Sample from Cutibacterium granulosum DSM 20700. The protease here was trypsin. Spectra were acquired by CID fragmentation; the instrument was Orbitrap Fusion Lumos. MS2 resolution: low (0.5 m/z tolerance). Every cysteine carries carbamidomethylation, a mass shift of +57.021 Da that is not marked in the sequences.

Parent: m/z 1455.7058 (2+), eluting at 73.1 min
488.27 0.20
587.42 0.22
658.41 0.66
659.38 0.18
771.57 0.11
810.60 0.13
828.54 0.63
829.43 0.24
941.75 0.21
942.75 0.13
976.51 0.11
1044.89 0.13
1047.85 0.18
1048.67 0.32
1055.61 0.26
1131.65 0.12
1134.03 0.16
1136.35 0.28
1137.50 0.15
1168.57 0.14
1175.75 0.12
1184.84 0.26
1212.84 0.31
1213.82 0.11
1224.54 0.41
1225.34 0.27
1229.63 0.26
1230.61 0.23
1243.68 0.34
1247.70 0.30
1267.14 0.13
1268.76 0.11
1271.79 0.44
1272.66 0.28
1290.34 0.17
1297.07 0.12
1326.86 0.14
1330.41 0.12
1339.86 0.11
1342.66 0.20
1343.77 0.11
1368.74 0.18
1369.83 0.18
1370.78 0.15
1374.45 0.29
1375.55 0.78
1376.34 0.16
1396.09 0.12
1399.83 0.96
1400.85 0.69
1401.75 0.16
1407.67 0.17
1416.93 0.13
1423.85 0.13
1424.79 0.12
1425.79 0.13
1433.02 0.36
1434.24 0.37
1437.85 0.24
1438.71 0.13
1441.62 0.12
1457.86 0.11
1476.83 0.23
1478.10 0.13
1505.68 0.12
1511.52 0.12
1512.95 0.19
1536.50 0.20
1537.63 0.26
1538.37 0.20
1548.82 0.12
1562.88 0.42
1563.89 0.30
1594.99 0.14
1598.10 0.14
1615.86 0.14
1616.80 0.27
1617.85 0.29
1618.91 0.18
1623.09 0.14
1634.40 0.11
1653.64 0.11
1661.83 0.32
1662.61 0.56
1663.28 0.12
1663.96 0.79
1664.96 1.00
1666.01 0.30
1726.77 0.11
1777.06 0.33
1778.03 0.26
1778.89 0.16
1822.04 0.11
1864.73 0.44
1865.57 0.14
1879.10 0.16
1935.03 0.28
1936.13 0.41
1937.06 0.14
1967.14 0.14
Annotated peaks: y4 (488.27) | y5 +V (587.42) | y6 +A (658.41) | y7 +I (771.57) | y8 +G (828.54) | y9 +I (941.75) | y10 +N (1055.61) | y11 +E (1184.84) | y12 +S (1271.79) | y13 +A (1342.66) | y14 +G (1399.83) | y15 +Y (1562.88) | y16 +T (1663.96) | y17 +I (1777.06) | y19 +GT (1935.03) | b9 (976.51) | b12 +GTI (1247.70) | b17 (1726.77) | b12-H2O (1229.63) | y6 13C (659.38) | y8 13C (829.43) | y9 13C (942.75) | y12 13C (1272.66) | y13 13C (1343.77) | y14 13C (1400.85) | y15 13C (1563.89) | y16 13C (1664.96) | y17 13C (1778.03) | y19 13C (1936.13)
Rank 1: FNANIDTEAGTITYGASENIGIAVDTPR (prob. 99%)
Mods: none; Elemental formula: C125H196N34O46; Theoretical neutral mass: 2909.4043 Da; Explained intensity: 42%; Cleavages seen: 15 of 27; Protein: Dihydrolipoamide acyltransferase (L860_08340, A0A9X5R0G5); Protein positions: 246-273; Taxon: Cutibacterium granulosum; Precursor neutral mass: 2909.397 Da; Order not fixed by the main ion series: F1-A9, G10-T11, D25-R28